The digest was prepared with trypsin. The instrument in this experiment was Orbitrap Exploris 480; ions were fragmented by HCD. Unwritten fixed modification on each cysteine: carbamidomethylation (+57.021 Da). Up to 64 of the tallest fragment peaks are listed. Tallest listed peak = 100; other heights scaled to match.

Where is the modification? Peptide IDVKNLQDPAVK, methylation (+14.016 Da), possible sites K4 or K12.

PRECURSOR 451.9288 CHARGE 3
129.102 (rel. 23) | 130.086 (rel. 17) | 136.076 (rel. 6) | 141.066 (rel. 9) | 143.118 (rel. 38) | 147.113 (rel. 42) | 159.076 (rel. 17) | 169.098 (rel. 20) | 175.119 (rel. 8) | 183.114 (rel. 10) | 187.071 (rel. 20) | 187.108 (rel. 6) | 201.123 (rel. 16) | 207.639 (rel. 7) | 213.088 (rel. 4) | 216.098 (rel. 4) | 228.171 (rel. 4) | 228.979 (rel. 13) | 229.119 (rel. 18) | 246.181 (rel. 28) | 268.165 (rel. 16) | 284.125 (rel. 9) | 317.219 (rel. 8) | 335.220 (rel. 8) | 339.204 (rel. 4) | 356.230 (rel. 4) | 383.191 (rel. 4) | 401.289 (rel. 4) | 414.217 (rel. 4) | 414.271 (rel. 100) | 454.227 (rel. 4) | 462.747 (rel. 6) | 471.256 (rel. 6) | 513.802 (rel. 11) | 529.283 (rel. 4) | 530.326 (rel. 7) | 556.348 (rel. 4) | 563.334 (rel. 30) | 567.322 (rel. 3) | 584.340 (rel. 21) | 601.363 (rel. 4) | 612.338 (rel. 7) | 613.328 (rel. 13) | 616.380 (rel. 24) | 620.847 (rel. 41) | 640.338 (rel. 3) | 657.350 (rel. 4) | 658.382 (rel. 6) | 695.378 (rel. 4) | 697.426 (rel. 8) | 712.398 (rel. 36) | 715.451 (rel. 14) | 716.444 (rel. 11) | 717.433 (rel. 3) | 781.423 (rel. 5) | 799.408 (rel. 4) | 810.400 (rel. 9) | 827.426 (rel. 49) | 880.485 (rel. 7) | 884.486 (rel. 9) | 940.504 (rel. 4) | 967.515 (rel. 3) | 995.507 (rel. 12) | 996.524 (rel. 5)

Localized to K4: IDVK[+14.0157]NLQDPAVK. Checked against y1 at 147.113, y2 at 246.181 and y4 at 414.271: K4 fits, no fit for K12.

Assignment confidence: 90%
Explained peaks:
129.10 → y1-18
130.09 → y1-17
147.11 → y1
169.10 → PA internal
201.12 → a2
207.64 → y4^2+
213.09 → DP internal
228.17 → y2-18
229.12 → b2
246.18 → y2
268.17 → PAV internal
284.13 → DPA internal
317.22 → y3
356.23 → VK[+14.0157]N internal
383.19 → DPAV internal
414.27 → y4
454.23 → LQDP internal
471.26 → DVK[+14.0157]N internal
513.80 → y9^2+
556.35 → a5
563.33 → y10^2+
584.34 → b5
612.34 → y11-17^2+
620.85 → y11^2+
640.34 → y6-17
657.35 → y6
697.43 → b6
884.49 → y8
940.50 → b8